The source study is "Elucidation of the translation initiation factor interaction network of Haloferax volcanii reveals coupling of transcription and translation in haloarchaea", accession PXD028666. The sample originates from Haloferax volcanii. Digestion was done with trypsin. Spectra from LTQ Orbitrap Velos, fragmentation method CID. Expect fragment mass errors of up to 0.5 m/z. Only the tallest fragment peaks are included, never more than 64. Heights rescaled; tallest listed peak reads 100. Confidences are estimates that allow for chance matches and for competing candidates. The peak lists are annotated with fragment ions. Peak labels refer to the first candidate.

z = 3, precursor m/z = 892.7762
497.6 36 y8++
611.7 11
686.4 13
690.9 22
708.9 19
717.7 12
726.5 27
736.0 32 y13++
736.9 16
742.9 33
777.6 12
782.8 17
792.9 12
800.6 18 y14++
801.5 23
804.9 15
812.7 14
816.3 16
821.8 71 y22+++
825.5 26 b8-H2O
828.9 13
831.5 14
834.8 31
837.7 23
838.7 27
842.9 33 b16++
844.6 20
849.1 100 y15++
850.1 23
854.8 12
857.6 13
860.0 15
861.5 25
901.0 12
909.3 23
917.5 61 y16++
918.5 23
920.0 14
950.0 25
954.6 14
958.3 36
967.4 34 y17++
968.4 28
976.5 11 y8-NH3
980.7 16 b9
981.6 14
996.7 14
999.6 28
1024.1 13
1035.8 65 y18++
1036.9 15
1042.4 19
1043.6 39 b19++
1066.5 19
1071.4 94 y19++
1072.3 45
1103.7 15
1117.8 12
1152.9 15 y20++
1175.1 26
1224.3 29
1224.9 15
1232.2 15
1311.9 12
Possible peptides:
* TLGTYAHVHPESGAFDRFVSRLTD [0.99]
Elemental formula: C119H178N34O37
Monoisotopic mass: 2675.3092 Da
Mass error: -0.9 ppm
Share of listed intensity explained: 41%
Bond coverage: 11 of 23
Species: Haloferax volcanii
Measured neutral mass: 2675.307 Da